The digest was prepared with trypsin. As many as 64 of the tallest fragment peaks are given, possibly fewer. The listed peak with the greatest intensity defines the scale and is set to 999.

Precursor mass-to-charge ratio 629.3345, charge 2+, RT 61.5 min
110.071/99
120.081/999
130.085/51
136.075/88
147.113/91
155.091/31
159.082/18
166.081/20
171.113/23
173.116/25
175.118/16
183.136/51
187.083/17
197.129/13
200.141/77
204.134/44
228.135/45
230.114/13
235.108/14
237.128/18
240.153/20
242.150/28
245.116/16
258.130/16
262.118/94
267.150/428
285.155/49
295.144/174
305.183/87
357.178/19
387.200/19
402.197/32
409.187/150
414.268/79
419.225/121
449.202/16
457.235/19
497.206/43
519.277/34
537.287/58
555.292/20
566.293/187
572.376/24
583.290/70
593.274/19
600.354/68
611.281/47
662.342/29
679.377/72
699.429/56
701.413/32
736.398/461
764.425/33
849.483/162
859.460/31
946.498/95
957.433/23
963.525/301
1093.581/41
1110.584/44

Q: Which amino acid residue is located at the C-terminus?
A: Lysine, K.

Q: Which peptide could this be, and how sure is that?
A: {"FFNLGLFNTGK": "confident, 99%"}

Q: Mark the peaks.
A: 120.08: F immonium; 736.40: y7; 267.15: a2; 963.53: y9; 566.29: y5; 295.14: b2; 849.48: y8; 409.19: b3; 419.23: y4; 946.50: y9-NH3; 262.12: int. FN; 147.11: y1; 305.18: y3; 200.14: int. NL-CO; 679.38: y6; 130.09: y1-NH3; 285.16: int. NLG; 228.14: int. NL; 1110.58: y10; 204.13: y2; 402.20: y4-NH3; 171.11: int. LG

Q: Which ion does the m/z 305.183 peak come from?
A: Peak m/z 305.183 -> y3: the last 3 residues (TGK), charge 1+.

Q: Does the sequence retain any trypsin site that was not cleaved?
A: No.

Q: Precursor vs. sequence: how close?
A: Using the theoretical m/z of 629.3350, one obtains an error of -0.7 ppm.

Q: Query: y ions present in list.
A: y1, y2, y3, y4, y5, y6, y7, y8, y9 and y10.